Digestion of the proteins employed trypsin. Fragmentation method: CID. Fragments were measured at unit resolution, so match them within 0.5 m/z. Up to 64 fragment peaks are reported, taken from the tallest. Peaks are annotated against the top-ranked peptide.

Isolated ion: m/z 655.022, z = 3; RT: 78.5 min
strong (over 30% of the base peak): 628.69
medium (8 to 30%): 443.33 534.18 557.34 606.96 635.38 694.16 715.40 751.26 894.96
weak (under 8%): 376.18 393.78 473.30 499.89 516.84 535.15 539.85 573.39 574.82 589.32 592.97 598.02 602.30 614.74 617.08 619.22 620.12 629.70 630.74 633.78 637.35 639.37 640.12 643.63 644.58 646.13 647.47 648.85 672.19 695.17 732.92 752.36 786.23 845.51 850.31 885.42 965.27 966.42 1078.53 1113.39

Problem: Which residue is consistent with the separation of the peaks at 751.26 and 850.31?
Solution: The gap comes to 99.05. The residue that fits is valine (V), residue mass 99.07.

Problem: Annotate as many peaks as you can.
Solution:
  534.18 y4
  694.16 y5 +C[Carbamidomethyl]
  751.26 y6 +G
  850.31 y7 +V
  965.27 y8 +D
  539.85 y9++ +L
  786.23 b5
  885.42 b6 +V
  443.33 b6++
  499.89 b7++ +L
  557.34 b8++ +D
  606.96 b9++ +V
  635.38 b10++ +G
  715.40 b11++ +C[Carbamidomethyl]
  894.96 b14++ +PYV
  535.15 y4 isotope
  695.17 y5 isotope
  752.36 y6 isotope
  966.42 y8 isotope

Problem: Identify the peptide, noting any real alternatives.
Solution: [TMT6plex]-LSQEVVLDVGC[Carbamidomethyl]PYVR
Assignment confidence: almost certain

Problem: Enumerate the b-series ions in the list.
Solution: b5, b6, b7, b8, b9, b10, b11 and b14.

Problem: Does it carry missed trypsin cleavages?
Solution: No.